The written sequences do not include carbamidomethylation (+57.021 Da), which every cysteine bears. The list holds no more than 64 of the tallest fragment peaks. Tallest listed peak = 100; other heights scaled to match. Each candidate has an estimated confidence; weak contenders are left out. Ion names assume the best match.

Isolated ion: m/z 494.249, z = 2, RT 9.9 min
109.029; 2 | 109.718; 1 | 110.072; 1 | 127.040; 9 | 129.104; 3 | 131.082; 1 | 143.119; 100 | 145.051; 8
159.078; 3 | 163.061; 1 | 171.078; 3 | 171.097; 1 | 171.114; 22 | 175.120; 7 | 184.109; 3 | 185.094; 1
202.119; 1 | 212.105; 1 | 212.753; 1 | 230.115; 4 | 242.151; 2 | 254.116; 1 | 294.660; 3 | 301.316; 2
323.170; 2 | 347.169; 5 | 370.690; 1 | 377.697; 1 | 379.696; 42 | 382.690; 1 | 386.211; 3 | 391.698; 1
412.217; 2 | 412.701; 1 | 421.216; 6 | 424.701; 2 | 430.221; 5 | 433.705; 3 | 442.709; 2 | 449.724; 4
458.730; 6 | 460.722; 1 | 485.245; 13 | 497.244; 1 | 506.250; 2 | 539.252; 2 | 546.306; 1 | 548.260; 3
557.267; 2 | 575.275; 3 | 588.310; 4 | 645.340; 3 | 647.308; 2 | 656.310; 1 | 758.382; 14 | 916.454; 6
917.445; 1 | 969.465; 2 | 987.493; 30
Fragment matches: 175.120: y1, 202.119: a3, 212.105: b3-H2O, 230.115: b3, 347.169: y3, 370.690: y7-H2O++, 379.696: y7++, 421.216: y8-H2O++, 430.221: y8++, 449.724: y9-H2O++, 458.730: y9++, 485.245: prec-H2O++, 758.382: y7, 916.454: y9, 987.493: prec
Hits:
1. AGTPGEKGDR (99%)
Elemental formula: C39H66N14O16
Calculated mass: 986.4781 Da
Share of listed intensity explained: 40%
Backbone bonds with an ion: 5 of 9
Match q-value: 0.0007
Source protein: Collagen alpha-6(IV) chain (COL4A6, Q14031)
Order not fixed by the main ion series: P4-K7, G8-D9

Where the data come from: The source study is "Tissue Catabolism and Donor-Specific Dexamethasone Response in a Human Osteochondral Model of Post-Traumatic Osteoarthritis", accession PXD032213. This sample is of Homo sapiens origin. The sample: material: explant culture medium; clinical group: normal (Collins grade 0-1); treatment: mechanical injury + TNF-alpha/IL-6/sIL-6R; dose: 60% strain impact; 25 ng/mL TNF-alpha + 50 ng/mL IL-6 + 250 ng/mL sIL-6R; time: pooled medium days 3-21; medium: low-glucose phenol red-free DMEM. Proteins were subjected to digestion with trypsin. Setup: Q Exactive HF-X, HCD.